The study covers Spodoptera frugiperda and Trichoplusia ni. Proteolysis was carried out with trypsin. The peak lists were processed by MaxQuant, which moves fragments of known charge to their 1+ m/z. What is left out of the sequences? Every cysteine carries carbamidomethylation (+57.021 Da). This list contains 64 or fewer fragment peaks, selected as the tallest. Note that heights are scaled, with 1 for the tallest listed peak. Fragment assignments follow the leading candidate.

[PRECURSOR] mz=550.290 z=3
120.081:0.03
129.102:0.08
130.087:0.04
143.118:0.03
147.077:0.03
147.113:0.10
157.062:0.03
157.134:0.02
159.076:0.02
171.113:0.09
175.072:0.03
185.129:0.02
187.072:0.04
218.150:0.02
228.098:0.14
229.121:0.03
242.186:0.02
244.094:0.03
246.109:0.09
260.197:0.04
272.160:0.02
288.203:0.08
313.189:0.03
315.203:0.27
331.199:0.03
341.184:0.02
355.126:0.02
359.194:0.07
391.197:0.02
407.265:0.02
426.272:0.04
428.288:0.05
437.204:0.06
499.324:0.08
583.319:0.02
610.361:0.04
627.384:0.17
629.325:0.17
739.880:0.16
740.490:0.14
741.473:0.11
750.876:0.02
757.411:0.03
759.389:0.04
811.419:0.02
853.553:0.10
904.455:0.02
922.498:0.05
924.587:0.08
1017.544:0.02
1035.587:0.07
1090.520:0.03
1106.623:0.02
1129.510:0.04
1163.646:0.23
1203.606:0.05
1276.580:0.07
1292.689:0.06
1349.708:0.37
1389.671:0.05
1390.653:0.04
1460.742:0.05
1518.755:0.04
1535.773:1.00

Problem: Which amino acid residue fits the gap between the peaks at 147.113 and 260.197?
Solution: The gap amounts to 113.084; the matching residue is leucine or isoleucine (L/I) at residue mass 113.084.

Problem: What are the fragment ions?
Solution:
- 1535.773: y14+
- 1349.708: y12+
- 1163.646: y10+
- 739.880: y13++
- 147.113: y1+
- 171.113: b2+
- 129.102: y1-H2O+
- 1035.587: y8+
- 1292.689: y11+
- 1389.671: b13+
- 1460.742: y13-H2O+
- 922.498: y7+
- 187.072: int GE
- 260.197: y2+
- 130.087: y1-NH3+
- 1518.755: y14-NH3+
- 759.389: y14-H2O++
- 143.118: a2+
- 244.094: int GEG
- 120.081: immonium F
- 242.186: y2-H2O+
- 407.265: y3+
- 159.076: int GE-CO
- 157.134: int AL-CO
- 1106.623: y9+
- 272.160: a3+
- 185.129: int AL

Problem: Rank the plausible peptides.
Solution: LGEGEGALTREEFLK [99%]